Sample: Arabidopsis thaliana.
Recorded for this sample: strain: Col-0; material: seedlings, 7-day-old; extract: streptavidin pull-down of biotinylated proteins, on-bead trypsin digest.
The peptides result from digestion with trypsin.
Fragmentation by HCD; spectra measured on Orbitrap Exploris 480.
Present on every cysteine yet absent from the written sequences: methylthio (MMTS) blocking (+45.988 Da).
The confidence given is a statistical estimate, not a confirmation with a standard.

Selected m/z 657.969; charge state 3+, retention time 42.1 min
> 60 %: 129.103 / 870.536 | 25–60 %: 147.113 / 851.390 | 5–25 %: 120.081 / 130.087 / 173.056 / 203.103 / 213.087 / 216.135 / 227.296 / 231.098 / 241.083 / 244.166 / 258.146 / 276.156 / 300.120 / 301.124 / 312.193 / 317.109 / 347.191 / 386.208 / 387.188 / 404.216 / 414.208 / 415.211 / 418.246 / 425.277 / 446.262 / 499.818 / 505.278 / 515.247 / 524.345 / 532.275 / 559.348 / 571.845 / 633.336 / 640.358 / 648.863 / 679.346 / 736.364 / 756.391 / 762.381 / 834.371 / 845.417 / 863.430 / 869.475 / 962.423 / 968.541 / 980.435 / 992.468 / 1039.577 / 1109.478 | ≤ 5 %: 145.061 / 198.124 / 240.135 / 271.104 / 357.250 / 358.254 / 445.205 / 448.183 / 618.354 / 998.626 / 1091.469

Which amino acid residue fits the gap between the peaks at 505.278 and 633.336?
Here the gap is 128.058, a match for glutamine (Q) with its residue mass of 128.059.

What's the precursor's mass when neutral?
The m/z less the proton mass (1.00728), all multiplied by 3, is 1970.885 Da.

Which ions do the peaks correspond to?
147.113 [y1 +K], 276.156 [y2 +E], 404.216 [y3 +Q], 532.275 [y4 +Q], 679.346 [y5 +F], 736.364 [y6 +G], 851.390 [y7 +N[+0.9840]], 980.435 [y8 +E], 1109.478 [y9 +E], 418.246 [b4], 505.278 [b5 +S], 633.336 [b6 +Q], 762.381 [b7 +E], 863.430 [b8 +T], 992.468 [b9 +E], 129.103 [y1-H2O], 130.087 [y1-NH3], 258.146 [y2-H2O], 386.208 [y3-H2O], 387.188 [y3-NH3], 515.247 [y4-NH3], 834.371 [y7-NH3], 962.423 [y8-H2O], 1091.469 [y9-H2O], 845.417 [b8-H2O], 145.061 [int(N[+0.9840]G-CO)], 173.056 [int(N[+0.9840]G)], 203.103 [int(ET-CO)], 213.087 [int(ET-H2O)], 231.098 [int(ET)], 448.183 [int(N[+0.9840]GFQ)], 120.081 [imm. F]

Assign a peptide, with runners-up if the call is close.
1. KFAASQETEEN[+0.9840]GFQQEK (confidence 0.99)

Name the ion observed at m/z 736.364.
m/z: 736.364 | Ion: y6 | Description: the last 6 residues (GFQQEK), charge 1+

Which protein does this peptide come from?
Vacuolar protein sorting-associated protein 53 A (VPS53, Q0WQF4), residues 357 to 373; number of other genes with the same peptide: 3.

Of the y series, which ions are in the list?
y1, y2, y3, y4, y5, y6, y7, y8 and y9.

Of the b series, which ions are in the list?
b4, b5, b6, b7, b8 and b9.